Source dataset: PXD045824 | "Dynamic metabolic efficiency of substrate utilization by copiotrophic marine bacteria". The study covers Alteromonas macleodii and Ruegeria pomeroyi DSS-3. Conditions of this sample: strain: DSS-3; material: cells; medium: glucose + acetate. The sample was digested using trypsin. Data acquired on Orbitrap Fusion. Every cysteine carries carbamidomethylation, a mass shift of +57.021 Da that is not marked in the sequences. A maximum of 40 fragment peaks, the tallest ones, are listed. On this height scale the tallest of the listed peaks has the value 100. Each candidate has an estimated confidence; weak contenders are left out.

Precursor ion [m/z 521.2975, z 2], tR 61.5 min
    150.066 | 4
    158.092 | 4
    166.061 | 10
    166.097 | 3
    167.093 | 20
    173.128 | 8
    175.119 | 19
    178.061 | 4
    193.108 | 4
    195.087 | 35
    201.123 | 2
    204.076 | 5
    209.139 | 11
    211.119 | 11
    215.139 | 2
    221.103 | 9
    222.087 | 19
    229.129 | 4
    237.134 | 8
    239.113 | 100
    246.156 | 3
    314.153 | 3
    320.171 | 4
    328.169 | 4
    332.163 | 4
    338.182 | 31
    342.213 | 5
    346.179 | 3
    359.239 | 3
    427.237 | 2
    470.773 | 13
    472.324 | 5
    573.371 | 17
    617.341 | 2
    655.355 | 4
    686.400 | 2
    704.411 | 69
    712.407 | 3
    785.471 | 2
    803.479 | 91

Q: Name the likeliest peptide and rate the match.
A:
#1 THVMTLLAR (99%)

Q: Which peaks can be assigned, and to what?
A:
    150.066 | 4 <?>
    158.092 | 4 <y1-NH3>
    166.061 | 10 <?>
    166.097 | 3 <?>
    167.093 | 20 <?>
    173.128 | 8 <?>
    175.119 | 19 <y1>
    178.061 | 4 <?>
    193.108 | 4 <?>
    195.087 | 35 <?>
    201.123 | 2 <?>
    204.076 | 5 <?>
    209.139 | 11 <int(HV-CO)>
    211.119 | 11 <a2>
    215.139 | 2 <int(TL)>
    221.103 | 9 <b2-H2O>
    222.087 | 19 <?>
    229.129 | 4 <y2-NH3>
    237.134 | 8 <int(HV)>
    239.113 | 100 <b2>
    246.156 | 3 <y2>
    314.153 | 3 <int(VMT-H2O)>
    320.171 | 4 <b3-H2O>
    328.169 | 4 <int(MTL-H2O)>
    332.163 | 4 <int(VMT)>
    338.182 | 31 <b3>
    342.213 | 5 <y3-NH3>
    346.179 | 3 <int(MTL)>
    359.239 | 3 <y3>
    427.237 | 2 <?>
    470.773 | 13 <y8^2>
    472.324 | 5 <y4>
    573.371 | 17 <y5>
    617.341 | 2 <?>
    655.355 | 4 <?>
    686.400 | 2 <y6-H2O>
    704.411 | 69 <y6>
    712.407 | 3 <?>
    785.471 | 2 <y7-H2O>
    803.479 | 91 <y7>

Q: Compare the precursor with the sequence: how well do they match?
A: The calculated m/z equals 521.2973; accordingly, the error equals +0.3 ppm.

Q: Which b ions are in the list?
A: b2 and b3.

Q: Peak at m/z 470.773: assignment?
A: At m/z 470.773 the ion is y8^2, which denotes the last 8 residues (HVMTLLAR), charge 2+.